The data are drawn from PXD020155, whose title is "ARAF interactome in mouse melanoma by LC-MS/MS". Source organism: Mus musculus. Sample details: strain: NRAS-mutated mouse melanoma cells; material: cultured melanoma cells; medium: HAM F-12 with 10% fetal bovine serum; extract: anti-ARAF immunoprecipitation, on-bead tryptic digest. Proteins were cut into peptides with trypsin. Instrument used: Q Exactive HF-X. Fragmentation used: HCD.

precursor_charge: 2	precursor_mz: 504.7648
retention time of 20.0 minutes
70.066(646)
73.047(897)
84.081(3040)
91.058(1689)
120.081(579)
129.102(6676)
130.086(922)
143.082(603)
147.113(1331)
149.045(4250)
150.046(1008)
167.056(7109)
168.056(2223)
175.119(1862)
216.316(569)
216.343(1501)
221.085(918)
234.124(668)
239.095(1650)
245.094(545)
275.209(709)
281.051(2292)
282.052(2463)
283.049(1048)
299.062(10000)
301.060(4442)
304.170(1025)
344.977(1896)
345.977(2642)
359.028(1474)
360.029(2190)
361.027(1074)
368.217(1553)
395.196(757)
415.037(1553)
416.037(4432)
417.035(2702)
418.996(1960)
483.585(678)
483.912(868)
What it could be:
1. KVEDMMKK, probability 90%
Modifications: none; Theoretical neutral mass: 1007.5144 Da; Precursor error: +0.7 ppm; Bond coverage: 2 of 7; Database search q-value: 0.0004; Source protein: Elongation factor 2 (Eef2, P58252); Protein positions: 252-259
Peak identities:
70.066(646) [?]
73.047(897) [?]
84.081(3040) [immonium K-NH3]
91.058(1689) [?]
120.081(579) [?]
129.102(6676) [y1-H2O]
130.086(922) [y1-NH3]
143.082(603) [?]
147.113(1331) [y1]
149.045(4250) [?]
150.046(1008) [?]
167.056(7109) [?]
168.056(2223) [?]
175.119(1862) [?]
216.316(569) [?]
216.343(1501) [?]
221.085(918) [?]
234.124(668) [?]
239.095(1650) [?]
245.094(545) [?]
275.209(709) [y2]
281.051(2292) [?]
282.052(2463) [?]
283.049(1048) [?]
299.062(10000) [?]
301.060(4442) [?]
304.170(1025) [?]
344.977(1896) [?]
345.977(2642) [?]
359.028(1474) [?]
360.029(2190) [?]
361.027(1074) [?]
368.217(1553) [?]
395.196(757) [?]
415.037(1553) [?]
416.037(4432) [?]
417.035(2702) [?]
418.996(1960) [?]
483.585(678) [?]
483.912(868) [?]